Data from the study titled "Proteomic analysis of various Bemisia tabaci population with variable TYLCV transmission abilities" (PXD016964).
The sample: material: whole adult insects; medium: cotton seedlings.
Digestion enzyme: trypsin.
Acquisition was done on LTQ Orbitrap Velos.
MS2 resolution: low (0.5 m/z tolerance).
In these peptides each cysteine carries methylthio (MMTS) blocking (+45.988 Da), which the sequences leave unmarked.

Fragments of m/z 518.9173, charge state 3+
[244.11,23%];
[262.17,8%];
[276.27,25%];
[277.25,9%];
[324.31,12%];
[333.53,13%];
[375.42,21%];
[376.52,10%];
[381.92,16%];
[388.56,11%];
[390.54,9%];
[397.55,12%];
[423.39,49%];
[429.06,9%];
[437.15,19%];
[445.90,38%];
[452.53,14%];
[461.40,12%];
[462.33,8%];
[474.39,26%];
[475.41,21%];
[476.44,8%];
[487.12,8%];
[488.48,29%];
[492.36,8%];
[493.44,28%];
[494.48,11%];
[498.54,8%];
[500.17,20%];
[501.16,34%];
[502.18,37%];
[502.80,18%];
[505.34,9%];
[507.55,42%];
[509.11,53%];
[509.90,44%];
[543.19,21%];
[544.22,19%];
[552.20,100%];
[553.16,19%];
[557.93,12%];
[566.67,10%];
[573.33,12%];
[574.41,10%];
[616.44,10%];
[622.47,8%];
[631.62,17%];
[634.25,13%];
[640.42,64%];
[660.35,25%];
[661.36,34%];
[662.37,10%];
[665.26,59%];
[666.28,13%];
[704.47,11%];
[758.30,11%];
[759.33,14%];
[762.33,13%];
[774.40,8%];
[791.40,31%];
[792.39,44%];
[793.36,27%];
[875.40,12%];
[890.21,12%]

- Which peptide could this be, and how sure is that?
  - FKTQEQQLEVCR 99%

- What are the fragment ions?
  552.20 = y4, 640.42 = y10 2+, 665.26 = y5, 445.90 = b7 2+, 502.18 = b8 2+, 493.44 = b8-H2O 2+, 553.16 = y4 M+1, 381.92 = b6 2+, 666.28 = y5 M+1, 762.33 = b6, 634.25 = b5, 461.40 = y7 2+, 557.93 = b9-H2O 2+, 704.47 = y11 2+, 616.44 = b10 2+, 505.34 = b4

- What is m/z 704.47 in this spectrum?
  The peak at m/z 704.47 belongs to y11 2+, i.e. the last 11 residues (KTQEQQLEVCR), charge 2+.

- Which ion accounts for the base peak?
  The ion observed at m/z 552.20 is y4. It represents the last 4 residues (EVCR), charge 1+.

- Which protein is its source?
  Malic enzyme (BEMITA_LOCUS8305, A0A9P0C904), residues 94 to 105.

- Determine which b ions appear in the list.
  b4, b5, b6, b7, b8 and b10.